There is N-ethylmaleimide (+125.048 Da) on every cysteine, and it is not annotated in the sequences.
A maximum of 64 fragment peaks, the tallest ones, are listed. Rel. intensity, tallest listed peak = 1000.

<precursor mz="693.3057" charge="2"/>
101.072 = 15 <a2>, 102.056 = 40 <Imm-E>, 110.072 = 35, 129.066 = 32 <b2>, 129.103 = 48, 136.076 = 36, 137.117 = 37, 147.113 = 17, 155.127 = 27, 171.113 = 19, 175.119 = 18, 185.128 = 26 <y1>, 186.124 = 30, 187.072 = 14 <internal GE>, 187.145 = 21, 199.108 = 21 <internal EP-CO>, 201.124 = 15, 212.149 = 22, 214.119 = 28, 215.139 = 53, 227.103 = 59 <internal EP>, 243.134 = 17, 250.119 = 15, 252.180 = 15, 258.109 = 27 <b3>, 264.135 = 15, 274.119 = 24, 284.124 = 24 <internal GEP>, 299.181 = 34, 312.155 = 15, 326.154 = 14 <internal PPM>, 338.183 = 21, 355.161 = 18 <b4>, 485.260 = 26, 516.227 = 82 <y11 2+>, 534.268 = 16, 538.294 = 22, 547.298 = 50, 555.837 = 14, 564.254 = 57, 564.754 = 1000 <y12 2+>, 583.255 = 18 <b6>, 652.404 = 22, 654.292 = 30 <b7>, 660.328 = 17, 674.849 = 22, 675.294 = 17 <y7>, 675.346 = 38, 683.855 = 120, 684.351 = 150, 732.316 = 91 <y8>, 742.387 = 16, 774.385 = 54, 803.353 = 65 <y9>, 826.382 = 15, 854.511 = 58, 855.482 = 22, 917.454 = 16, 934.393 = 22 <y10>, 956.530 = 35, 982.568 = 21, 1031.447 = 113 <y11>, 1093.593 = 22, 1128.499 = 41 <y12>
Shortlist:
1. AGEPPMAGGGMGMGR[Label:13C(6)15N(4)], probability 0.99
Error: +3.1 ppm
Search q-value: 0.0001
Protein: T-complex protein 1 subunit eta (CCT7, Q9VHL2)
Organism: Drosophila melanogaster
Order not shown by the fragments: A1-G2, G9-G14

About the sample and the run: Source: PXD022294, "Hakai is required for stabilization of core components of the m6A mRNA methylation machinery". Organism: Drosophila melanogaster. The sample: strain: S2R+; material: cells; silac mix: Hakai knockdown (heavy) vs lacZ control knockdown (light), forward. The digesting enzyme was trypsin. Instrument: Q Exactive Plus (fragmentation by HCD).